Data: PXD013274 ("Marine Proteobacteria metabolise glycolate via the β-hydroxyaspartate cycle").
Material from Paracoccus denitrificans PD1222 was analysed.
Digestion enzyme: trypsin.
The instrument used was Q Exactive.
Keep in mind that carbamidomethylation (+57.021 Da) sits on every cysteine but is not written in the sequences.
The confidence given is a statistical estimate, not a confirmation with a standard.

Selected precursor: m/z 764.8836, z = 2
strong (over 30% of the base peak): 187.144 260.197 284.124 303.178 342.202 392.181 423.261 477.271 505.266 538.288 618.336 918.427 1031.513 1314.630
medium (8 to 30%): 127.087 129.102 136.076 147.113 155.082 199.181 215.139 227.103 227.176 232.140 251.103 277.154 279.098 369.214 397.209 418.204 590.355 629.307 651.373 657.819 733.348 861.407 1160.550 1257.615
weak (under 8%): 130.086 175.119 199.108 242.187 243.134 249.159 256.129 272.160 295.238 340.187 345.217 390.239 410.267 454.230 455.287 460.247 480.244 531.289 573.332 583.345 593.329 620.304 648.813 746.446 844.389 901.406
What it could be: {"TIGPELGQDSIDAGR": "99%"}
Elemental formula: C63H105N19O25
Calculated mass: 1527.7529 Da
Mass error: -0.2 ppm
Backbone bonds with an ion: 12 of 14
Source protein: Protein translocase subunit SecD (secD, A1B1X3)
Taxon: Paracoccus denitrificans
Peak annotations: 175.12: y1 | 187.14: a2 | 215.14: b2 | 232.14: y2 | 272.16: b3 | 284.12: GPE internal | 303.18: y3 | 340.19: PEL internal | 369.21: b4 | 397.21: IGPE internal | 418.20: y4 | 480.24: b5-H2O | 531.29: y5 | 593.33: b6-H2O | 620.30: y12-H2O++ | 629.31: y12++ | 648.81: y13-H2O++ | 657.82: y13++ | 733.35: y7 | 861.41: y8 | 901.41: y9-NH3 | 918.43: y9 | 1031.51: y10 | 1160.55: y11 | 1257.62: y12 | 1314.63: y13